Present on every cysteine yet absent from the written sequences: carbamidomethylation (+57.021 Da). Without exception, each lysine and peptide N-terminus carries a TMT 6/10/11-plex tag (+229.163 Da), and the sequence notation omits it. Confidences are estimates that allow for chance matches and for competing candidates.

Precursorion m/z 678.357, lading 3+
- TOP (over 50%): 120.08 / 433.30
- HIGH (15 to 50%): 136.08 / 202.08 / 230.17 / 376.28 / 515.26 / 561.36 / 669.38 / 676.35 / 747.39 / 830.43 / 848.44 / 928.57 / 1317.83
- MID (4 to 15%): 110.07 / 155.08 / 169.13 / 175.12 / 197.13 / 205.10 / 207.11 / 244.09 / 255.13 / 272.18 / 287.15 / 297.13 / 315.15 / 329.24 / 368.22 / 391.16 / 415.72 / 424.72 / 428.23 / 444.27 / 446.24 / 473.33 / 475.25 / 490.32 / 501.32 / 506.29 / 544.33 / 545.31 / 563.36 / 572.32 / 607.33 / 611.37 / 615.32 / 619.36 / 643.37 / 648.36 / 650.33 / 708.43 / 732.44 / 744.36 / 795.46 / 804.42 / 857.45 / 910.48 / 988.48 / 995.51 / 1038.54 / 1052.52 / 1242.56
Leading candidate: VDTMATFGADSFQGK
Est. probability: 90%
Theoretical neutral mass: 2032.0341 Da | Explained intensity: 54% | Observed mass: 2032.049 Da
Marked peaks: y1 (376.28), y2 (433.30), y3 (561.36), y4 (708.43), y5 (795.46), y6 (910.48), y8 (1038.54), b1 (329.24), b2 (444.27), b3 (545.31), b4 (676.35), b5 (747.39), b6 (848.44), b7 (995.51), b8 (1052.52), y3-NH3 (544.33), b6-H2O (830.43), a4 (648.36), FG internal (205.10), GAD internal (244.09), FGAD internal (391.16), imm(F) (120.08), intact tag (230.17)

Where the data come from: Sample: Chryseobacterium sp. P567. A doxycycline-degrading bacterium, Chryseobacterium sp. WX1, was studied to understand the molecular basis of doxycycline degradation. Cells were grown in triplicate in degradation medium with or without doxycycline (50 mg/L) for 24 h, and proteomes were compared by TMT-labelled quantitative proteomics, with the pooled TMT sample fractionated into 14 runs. Digestion enzyme: trypsin. Instrument: Orbitrap Exploris 480; fragmentation: HCD.